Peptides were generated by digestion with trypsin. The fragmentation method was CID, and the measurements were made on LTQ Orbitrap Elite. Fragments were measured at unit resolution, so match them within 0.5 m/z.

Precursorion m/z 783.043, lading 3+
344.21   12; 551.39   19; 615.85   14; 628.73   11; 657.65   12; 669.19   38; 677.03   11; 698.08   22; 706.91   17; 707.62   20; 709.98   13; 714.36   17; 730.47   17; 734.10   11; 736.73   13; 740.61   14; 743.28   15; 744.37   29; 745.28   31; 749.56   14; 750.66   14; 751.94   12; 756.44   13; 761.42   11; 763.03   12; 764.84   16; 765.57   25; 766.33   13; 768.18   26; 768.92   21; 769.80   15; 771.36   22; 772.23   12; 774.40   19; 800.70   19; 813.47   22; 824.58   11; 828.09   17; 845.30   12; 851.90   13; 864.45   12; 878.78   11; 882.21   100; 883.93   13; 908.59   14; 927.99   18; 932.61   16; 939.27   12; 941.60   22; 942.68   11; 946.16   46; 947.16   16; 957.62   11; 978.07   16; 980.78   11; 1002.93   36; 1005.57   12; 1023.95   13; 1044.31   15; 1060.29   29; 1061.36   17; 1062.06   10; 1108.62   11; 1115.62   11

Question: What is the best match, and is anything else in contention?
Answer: DIDLKYDTEDVVKDAYESTK (almost certain)

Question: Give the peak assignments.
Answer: b3 at 344.21, b6-H2O at 730.47, y13^2 at 743.28, b13^2 at 768.18, y14^2 at 800.70, y7 at 813.47, y15^2 at 882.21, y8 at 941.60, y16^2 at 946.16, y17^2 at 1002.93, y18^2 at 1060.29

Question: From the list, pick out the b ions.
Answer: b3 and b13.

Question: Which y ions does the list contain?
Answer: y7, y8, y13, y14, y15, y16, y17 and y18.

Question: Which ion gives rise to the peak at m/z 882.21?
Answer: m/z 882.21 is labelled y15^2, which refers to the last 15 residues (YDTEDVVKDAYESTK), charge 2+.